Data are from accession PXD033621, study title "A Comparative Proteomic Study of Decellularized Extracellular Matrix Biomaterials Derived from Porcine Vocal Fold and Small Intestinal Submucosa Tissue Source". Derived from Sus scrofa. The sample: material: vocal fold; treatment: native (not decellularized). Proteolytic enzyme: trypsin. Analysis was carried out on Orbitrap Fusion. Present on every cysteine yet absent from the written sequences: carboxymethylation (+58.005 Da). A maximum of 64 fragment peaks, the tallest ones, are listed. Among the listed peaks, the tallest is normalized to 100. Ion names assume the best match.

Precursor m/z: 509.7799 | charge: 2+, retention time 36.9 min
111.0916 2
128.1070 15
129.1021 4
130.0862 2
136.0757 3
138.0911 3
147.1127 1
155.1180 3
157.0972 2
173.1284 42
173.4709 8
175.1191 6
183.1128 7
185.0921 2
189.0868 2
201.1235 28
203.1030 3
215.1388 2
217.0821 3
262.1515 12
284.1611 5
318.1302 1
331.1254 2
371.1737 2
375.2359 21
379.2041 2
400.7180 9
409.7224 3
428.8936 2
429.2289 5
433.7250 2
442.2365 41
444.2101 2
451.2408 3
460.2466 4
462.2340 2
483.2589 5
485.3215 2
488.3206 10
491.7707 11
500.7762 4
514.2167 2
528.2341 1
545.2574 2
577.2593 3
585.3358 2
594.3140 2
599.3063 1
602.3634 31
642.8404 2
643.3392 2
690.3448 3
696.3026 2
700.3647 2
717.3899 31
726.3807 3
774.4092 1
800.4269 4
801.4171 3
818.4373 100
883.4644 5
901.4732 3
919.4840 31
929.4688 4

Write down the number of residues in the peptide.
9 residues in total.

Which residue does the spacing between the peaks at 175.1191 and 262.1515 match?
Gap 87.0324: serine (S), residue mass 87.0320.

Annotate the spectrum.
175.1191,y1 +R
262.1515,y2 +S
375.2359,y3 +L
488.3206,y4 +L
602.3634,y5 +N
717.3899,y6 +D
818.4373,y7 +T
409.7224,y7 2+
919.4840,y8 +T
460.2466,y8 2+
201.1235,b2 +VT
585.3358,y5-NH3
700.3647,y6-NH3
800.4269,y7-H2O
801.4171,y7-NH3
400.7180,y7-H2O 2+
901.4732,y8-H2O
451.2408,y8-H2O 2+
183.1128,b2-H2O
284.1611,b3-H2O
514.2167,b5-NH3
173.1284,a2
500.7762,parent-H2O 2+
185.0921,internal TT-H2O
189.0868,internal TD-CO
203.1030,internal TT
217.0821,internal TD
318.1302,internal TTD
331.1254,internal TDN
444.2101,internal TDNL

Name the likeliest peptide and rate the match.
VTTDNLLSR
Reliability: 99%
Competing matches: none

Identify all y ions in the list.
y1, y2, y3, y4, y5, y6, y7 and y8.

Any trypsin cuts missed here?
Missed sites: 0.

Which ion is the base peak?
Ion: y7. m/z: 818.4373. Corresponds to the last 7 residues (TDNLLSR), charge 1+.

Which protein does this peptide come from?
Titin (A0A480SN35), residues 11541 to 11549 (not unique: other genes encoding it, 19).